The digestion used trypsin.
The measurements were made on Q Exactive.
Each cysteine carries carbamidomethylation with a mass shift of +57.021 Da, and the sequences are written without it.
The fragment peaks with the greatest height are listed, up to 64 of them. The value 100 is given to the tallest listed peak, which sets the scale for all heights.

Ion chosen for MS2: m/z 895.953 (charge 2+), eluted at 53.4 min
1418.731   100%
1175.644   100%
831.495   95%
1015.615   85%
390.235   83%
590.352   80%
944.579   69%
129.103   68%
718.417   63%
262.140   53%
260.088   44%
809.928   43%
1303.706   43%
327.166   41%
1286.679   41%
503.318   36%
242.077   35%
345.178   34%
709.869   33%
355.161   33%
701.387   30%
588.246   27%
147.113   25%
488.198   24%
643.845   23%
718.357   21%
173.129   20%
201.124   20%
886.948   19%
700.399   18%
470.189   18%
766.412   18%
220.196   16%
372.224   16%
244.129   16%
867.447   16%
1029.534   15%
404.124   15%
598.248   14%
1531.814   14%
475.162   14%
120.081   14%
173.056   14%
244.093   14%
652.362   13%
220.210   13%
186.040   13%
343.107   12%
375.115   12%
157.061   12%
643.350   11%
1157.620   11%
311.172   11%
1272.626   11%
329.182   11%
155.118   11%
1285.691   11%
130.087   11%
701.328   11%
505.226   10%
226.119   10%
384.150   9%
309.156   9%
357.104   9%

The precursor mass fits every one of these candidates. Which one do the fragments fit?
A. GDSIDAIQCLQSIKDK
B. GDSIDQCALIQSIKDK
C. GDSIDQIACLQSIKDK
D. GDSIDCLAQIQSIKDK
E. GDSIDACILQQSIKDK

Option: B; peptide: GDSIDQCALIQSIKDK. Matched b and y ions per candidate: 18 for A, 21 for B, 19 for C, 18 for D and 17 for E.

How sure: 0.99
What each peak is: 129.10 (y1-H2O), 130.09 (y1-NH3), 147.11 (y1), 173.06 (b2), 173.13 (int SI-CO), 201.12 (int SI), 242.08 (b3-H2O), 244.09 (int DQ), 244.13 (y2-H2O), 260.09 (b3), 262.14 (y2), 311.17 (int IQS-H2O), 329.18 (int IQS), 355.16 (b4-H2O), 372.22 (y3-H2O), 390.24 (y3), 404.12 (int DQC), 470.19 (b5-H2O), 475.16 (int DQCA), 488.20 (b5), 503.32 (y4), 590.35 (y5), 598.25 (b6-H2O), 643.35 (y11-H2O^2), 643.85 (y11-NH3^2), 652.36 (y11^2), 700.40 (y6-H2O), 701.39 (y6-NH3), 709.87 (y12^2), 718.42 (y6), 766.41 (y13^2), 809.93 (y14^2), 831.50 (y7), 867.45 (y15^2), 886.95 (parent-H2O^2), 944.58 (y8), 1015.62 (y9), 1175.64 (y10), 1285.69 (y11-H2O), 1286.68 (y11-NH3), 1303.71 (y11), 1418.73 (y12), 1531.81 (y13)